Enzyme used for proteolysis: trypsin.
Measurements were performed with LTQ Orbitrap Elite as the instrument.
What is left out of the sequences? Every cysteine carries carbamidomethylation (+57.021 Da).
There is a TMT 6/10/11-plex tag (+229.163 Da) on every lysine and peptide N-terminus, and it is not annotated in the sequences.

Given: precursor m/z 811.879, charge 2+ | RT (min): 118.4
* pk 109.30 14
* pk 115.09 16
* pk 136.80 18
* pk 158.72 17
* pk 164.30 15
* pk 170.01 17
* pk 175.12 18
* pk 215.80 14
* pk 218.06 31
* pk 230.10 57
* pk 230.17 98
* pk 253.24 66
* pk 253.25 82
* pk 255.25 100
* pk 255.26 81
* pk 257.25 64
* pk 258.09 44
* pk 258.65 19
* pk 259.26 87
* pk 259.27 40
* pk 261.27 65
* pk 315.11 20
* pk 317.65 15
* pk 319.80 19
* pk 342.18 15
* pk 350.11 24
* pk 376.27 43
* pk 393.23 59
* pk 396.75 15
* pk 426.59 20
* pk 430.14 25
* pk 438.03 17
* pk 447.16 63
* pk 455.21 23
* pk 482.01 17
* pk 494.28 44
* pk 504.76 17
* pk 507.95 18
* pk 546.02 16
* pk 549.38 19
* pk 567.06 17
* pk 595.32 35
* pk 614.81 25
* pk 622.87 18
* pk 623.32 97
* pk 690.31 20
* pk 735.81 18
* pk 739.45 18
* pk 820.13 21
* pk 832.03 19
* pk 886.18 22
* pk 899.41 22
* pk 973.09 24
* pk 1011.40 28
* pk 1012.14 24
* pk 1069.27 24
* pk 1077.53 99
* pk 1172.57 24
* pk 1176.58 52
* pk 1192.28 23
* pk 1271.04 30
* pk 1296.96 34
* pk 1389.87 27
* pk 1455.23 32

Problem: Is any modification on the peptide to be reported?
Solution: No, none.

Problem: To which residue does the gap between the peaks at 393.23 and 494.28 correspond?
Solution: Delta = 101.05; match: threonine (T) (residue mass 101.05).

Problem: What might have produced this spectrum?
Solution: YTEPIEDVPCGN
Assignment confidence: 99%

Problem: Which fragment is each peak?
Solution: 1077.53 is b7 | 230.17 is intact tag | 623.32 is b3 | 447.16 is y4 | 393.23 is b1 | 1176.58 is b8 | 494.28 is b2 | 595.32 is a3 | 430.14 is y4-17 | 350.11 is y3 | 455.21 is int. PIED | 315.11 is int. PCG